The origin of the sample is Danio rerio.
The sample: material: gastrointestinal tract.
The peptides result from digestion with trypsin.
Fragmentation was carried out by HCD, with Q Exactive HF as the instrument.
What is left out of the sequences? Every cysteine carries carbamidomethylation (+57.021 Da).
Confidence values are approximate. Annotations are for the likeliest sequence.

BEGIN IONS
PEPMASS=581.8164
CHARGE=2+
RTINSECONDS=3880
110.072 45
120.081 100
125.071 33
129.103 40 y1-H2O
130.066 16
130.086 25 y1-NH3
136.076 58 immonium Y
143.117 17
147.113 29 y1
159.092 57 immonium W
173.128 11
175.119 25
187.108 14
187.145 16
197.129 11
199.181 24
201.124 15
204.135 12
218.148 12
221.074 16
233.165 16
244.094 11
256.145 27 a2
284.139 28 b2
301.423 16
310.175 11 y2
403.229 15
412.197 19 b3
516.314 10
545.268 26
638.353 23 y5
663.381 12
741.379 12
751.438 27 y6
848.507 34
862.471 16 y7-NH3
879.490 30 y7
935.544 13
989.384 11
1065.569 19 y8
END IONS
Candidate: PWQISLQYK (confidence 99%)
Formula: C56H83N13O14 | Theoretical neutral mass: 1161.6182 Da | Intensity explained: 43% | Protein match: pancreatic elastase II (ela2l, Q7SZ51) | Protein positions: 41-49 | Protein's organism: Danio rerio | Measured neutral mass: 1161.618 Da